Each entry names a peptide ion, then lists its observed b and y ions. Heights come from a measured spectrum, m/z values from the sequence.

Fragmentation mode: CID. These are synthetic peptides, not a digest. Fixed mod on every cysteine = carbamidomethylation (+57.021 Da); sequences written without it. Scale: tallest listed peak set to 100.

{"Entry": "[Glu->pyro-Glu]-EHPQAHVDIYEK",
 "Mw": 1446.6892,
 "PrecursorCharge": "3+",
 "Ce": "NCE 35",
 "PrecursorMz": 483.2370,
 "moz": [249.0982, 341.6564, 391.1906, 439.2187, 448.7041, 452.2322, 505.2462, 545.2466, 552.3028, 600.3064, 651.2991, 667.3297, 668.8359, 682.3056, 766.3981, 896.4009, 903.4570, 974.4942, 1009.4850],
 "RelativeIntensity": [20, 4, 1, 1, 4, 2, 3, 1, 5, 100, 2, 5, 2, 3, 4, 1, 1, 3, 2],
 "annotation": ["b2", "b6++", "b7++", "y3", "b8++", "y7++", "b9++", "b5", "y4", "y10++", "b11++", "y5", "y11++", "b6", "y6", "b8", "y7", "y8", "b9"]}

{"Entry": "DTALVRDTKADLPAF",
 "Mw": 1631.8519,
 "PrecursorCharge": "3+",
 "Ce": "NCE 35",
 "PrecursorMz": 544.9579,
 "moz": [166.0863, 334.1761, 401.2031, 500.2715, 500.7747, 536.2933, 593.8068, 616.8353, 650.3488, 673.3774, 698.8752, 708.8959, 734.3937, 771.3995, 872.4472],
 "RelativeIntensity": [8, 6, 1, 2, 2, 2, 1, 4, 18, 2, 3, 7, 100, 1, 2],
 "annotation": ["y1", "y3", "b4", "b5", "b9++", "b10++", "b11++", "y11++", "b12++", "y12++", "b13++", "y13++", "b14++", "b7", "b8"]}

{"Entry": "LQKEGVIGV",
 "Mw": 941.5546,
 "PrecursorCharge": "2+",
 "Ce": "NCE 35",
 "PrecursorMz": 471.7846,
 "moz": [175.1077, 242.1499, 288.1918, 384.7343, 387.2602, 413.2451, 415.2425, 444.2816, 499.2875, 556.3090, 573.3243, 655.3774, 701.4192, 768.4614, 825.4828, 829.4778],
 "RelativeIntensity": [12, 34, 12, 20, 5, 33, 11, 3, 4, 4, 9, 20, 100, 24, 6, 7],
 "annotation": ["y2", "b2", "y3", "b7++", "y4", "b8++", "y8++", "y5", "b4", "b5", "y6", "b6", "y7", "b7", "b8", "y8"]}

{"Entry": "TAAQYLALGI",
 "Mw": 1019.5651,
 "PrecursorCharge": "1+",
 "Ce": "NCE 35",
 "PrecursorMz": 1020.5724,
 "moz": [372.1878, 648.3351, 649.3920, 719.3723, 777.4505, 832.4564, 848.4876, 889.4778],
 "RelativeIntensity": [1, 10, 3, 27, 2, 100, 3, 74],
 "annotation": ["b4", "b6", "y6", "b7", "y7", "b8", "y8", "b9"]}

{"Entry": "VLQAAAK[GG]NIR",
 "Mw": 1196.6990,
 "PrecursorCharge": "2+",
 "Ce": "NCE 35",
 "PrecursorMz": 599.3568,
 "moz": [175.1190, 213.1598, 288.2030, 341.2183, 358.2141, 393.7327, 398.7374, 402.2459, 412.2554, 429.2512, 455.7589, 483.2926, 493.2805, 512.3009, 549.8226, 554.3297, 644.3839, 715.4210, 786.4581, 796.4676, 857.4952, 910.5105, 985.5538, 1023.5945],
 "RelativeIntensity": [5, 13, 11, 39, 4, 6, 2, 50, 21, 2, 8, 24, 72, 1, 34, 21, 58, 100, 90, 25, 94, 6, 28, 18],
 "annotation": ["y1", "b2", "y2", "b3", "y5++", "y6++", "b7++", "y3", "b4", "y7++", "b8++", "b5", "y8++", "b9++", "y9++", "b6", "y4", "y5", "y6", "b7", "y7", "b8", "y8", "b9"]}

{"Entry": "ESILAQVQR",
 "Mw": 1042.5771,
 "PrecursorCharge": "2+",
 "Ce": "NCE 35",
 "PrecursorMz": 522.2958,
 "moz": [175.1190, 217.0819, 265.6559, 301.1745, 303.1775, 330.1660, 357.7165, 402.2459, 414.2585, 443.2500, 457.7745, 514.2871, 530.3045, 601.3416, 642.3457, 714.4257, 741.4141, 827.5098, 869.4727],
 "RelativeIntensity": [23, 3, 3, 3, 28, 12, 12, 39, 16, 15, 4, 100, 60, 84, 7, 35, 5, 7, 17],
 "annotation": ["y1", "b2", "y4++", "y5++", "y2", "b3", "y6++", "y3", "y7++", "b4", "y8++", "b5", "y4", "y5", "b6", "y6", "b7", "y7", "b8"]}

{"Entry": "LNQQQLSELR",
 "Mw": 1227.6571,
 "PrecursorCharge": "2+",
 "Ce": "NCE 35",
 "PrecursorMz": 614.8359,
 "moz": [175.1190, 228.1343, 288.2030, 356.1928, 373.2138, 417.2456, 484.2514, 501.2724, 504.2776, 558.2938, 617.3617, 725.3940, 745.4203, 812.4261, 873.4789, 941.4687, 1001.5374, 1054.5527, 1115.5803],
 "RelativeIntensity": [3, 11, 37, 13, 4, 32, 22, 57, 100, 23, 3, 26, 57, 8, 53, 10, 32, 11, 1],
 "annotation": ["y1", "b2", "y2", "b3", "y6++", "y3", "b4", "y8++", "y4", "y9++", "y5", "b6", "y6", "b7", "y7", "b8", "y8", "b9", "y9"]}

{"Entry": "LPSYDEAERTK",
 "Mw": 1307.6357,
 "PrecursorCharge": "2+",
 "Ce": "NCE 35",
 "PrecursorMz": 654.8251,
 "moz": [211.1441, 248.1605, 298.1761, 404.2616, 461.2395, 506.2407, 531.2485, 533.3042, 549.7567, 576.2664, 581.7724, 598.2831, 604.3413, 705.3090, 733.3839, 848.4108, 905.3887, 1011.4742, 1061.4899, 1098.5062, 1162.5375, 1195.5590],
 "RelativeIntensity": [2, 1, 2, 7, 1, 4, 2, 4, 24, 11, 5, 100, 10, 2, 20, 16, 3, 12, 2, 20, 2, 2],
 "annotation": ["b2", "y2", "b3", "y3", "b4", "y8++", "b9++", "y4", "y9++", "b5", "b10++", "y10++", "y5", "b6", "y6", "y7", "b8", "y8", "b9", "y9", "b10", "y10"]}

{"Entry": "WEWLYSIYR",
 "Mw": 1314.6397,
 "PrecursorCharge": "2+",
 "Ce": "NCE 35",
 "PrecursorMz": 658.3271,
 "moz": [316.1292, 338.1823, 451.2664, 500.7662, 502.2085, 538.2984, 565.2875, 615.2925, 701.3617, 778.3559, 814.4457, 865.3879, 978.4720, 1000.5251, 1129.5676, 1141.5353],
 "RelativeIntensity": [37, 13, 7, 6, 21, 36, 2, 29, 59, 16, 32, 3, 2, 100, 4, 2],
 "annotation": ["b2", "y2", "y3", "y7++", "b3", "y4", "y8++", "b4", "y5", "b5", "y6", "b6", "b7", "y7", "y8", "b8"]}

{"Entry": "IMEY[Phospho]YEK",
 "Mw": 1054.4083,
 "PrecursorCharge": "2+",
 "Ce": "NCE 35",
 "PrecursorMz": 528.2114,
 "moz": [245.1318, 374.1744, 439.2187, 471.6694, 617.2041, 682.2484, 811.2910, 909.3100, 942.3315],
 "RelativeIntensity": [17, 4, 3, 12, 2, 13, 100, 5, 21],
 "annotation": ["b2", "b3", "y3", "y6++", "b4", "y4", "y5", "b6", "y6"]}